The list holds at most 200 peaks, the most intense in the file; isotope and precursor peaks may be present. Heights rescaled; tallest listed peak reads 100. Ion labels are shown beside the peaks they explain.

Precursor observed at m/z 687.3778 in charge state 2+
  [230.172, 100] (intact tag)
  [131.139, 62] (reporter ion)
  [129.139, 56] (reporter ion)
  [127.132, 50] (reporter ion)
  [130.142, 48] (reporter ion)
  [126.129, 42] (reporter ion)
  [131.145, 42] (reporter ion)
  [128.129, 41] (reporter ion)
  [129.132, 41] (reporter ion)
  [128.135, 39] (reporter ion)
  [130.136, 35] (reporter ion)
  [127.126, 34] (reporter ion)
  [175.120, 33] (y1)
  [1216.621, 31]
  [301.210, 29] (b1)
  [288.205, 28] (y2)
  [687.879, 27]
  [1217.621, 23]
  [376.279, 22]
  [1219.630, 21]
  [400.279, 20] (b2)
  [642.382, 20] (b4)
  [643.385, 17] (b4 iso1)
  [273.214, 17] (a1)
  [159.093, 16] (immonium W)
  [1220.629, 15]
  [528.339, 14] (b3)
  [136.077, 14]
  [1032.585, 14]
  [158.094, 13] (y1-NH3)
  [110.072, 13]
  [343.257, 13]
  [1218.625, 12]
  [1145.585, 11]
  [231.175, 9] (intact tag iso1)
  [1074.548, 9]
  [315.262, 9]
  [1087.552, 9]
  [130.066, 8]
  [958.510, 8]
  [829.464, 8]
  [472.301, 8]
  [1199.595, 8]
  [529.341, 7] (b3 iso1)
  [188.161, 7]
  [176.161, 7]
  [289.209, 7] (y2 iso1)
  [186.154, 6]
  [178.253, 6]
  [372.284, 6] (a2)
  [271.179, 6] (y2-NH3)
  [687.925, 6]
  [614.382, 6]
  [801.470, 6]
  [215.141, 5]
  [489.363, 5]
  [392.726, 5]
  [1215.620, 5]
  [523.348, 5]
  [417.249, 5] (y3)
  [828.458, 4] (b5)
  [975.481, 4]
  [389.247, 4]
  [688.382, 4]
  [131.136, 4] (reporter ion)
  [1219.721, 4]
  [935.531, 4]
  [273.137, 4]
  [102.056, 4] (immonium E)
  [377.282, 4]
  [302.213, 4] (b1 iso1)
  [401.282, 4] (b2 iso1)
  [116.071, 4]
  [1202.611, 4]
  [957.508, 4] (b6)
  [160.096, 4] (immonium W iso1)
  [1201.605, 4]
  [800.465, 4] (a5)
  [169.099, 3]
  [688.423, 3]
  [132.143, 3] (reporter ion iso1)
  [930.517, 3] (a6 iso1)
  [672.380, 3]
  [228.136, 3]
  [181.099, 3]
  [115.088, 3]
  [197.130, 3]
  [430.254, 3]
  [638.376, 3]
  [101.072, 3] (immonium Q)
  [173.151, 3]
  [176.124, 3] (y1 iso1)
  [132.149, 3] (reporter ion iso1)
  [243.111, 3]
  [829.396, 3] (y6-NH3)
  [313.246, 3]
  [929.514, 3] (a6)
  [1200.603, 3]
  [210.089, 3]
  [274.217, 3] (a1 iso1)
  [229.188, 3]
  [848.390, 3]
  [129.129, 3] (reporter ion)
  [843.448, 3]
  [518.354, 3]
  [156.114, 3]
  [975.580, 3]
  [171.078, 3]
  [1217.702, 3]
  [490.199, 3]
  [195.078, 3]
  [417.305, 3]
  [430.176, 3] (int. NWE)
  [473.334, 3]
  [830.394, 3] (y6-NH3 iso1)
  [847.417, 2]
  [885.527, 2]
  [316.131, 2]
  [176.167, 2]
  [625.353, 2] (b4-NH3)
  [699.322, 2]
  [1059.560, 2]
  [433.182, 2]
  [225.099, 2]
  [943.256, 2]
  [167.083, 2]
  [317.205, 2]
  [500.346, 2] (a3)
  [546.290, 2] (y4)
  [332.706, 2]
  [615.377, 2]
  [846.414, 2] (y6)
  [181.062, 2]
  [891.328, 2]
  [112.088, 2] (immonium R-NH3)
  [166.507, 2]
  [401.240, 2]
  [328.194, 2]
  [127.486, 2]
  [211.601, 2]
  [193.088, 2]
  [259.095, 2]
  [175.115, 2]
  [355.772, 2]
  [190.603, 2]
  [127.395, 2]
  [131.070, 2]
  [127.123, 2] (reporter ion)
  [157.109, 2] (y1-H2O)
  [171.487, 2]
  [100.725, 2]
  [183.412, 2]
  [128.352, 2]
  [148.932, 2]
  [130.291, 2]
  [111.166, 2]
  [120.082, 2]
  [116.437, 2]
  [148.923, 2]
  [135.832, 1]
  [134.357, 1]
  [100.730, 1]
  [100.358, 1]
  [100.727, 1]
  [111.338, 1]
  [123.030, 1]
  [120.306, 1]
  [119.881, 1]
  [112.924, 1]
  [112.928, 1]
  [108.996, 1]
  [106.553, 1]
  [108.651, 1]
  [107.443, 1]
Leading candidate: [TMT6plex]-AVQNWEELR
Conf.: 0.99
Elemental formula: C58[13C]4H97N16[15N]O18; Precursor error: +7.9 ppm; Explained intensity: 62%; Cleavages seen: 8 of 8; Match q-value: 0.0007; Residues whose order the peaks leave open: none

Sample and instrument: The specimen is from Desulfitobacterium hafniense DCB-2. Sample details: strain: DCB-2; material: cells; extract: OFF-Gel peptide fraction; fraction: 02. Cleavage enzyme: trypsin. Run on Orbitrap Fusion Lumos, fragmented with HCD.